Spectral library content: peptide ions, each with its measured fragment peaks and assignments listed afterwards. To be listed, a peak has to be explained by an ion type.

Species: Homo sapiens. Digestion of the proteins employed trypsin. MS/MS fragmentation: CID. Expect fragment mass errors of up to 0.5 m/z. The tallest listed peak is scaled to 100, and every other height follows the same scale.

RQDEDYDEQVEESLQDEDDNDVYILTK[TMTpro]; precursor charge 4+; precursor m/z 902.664
<pre>
451.32 ... 69 <y1+>
452.41 ... 9 <y1+ M+1>
552.36 ... 100 <y2+>
553.37 ... 21 <y2+ M+1>
647.41 ... 12 <y3-H2O+>
665.50 ... 45 <y3+>
666.37 ... 10 <y3+ M+1>
768.80 ... 10 <b12++>
778.61 ... 9 <y4+>
803.33 ... 9 <b13-H2O++>
812.37 ... 10 <b13++>
868.84 ... 19 <b14++>
933.34 ... 25 <b15++>
990.43 ... 12 <b16++>
1278.56 ... 13 <b10+>
1333.98 ... 12 <b22++>
1407.59 ... 11 <b11+>
1416.05 ... 50 <b23++>
1472.60 ... 67 <b24++>
</pre>
Confidence: 99%

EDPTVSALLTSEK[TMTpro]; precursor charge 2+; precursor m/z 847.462
<pre>
451.33 ... 93 <y1+>
452.23 ... 28 <y1+ M+1>
524.17 ... 16 <b5-H2O+>
542.19 ... 15 <b5+>
580.38 ... 93 <y2+>
581.24 ... 35 <y2+ M+1>
667.35 ... 96 <y3+>
682.28 ... 11 <b7-H2O+>
725.92 ... 47 <y11++>
768.45 ... 100 <y4+>
795.43 ... 18 <b8-H2O+>
813.35 ... 51 <b8+>
881.54 ... 69 <y5+>
908.47 ... 11 <b9-H2O+>
926.45 ... 52 <b9+>
994.58 ... 24 <y6+>
1009.55 ... 15 <b10-H2O+>
1027.53 ... 22 <b10+>
1096.53 ... 24 <b11-H2O+>
1152.65 ... 38 <y8+>
1225.65 ... 15 <b12-H2O+>
</pre>
Confidence: 99%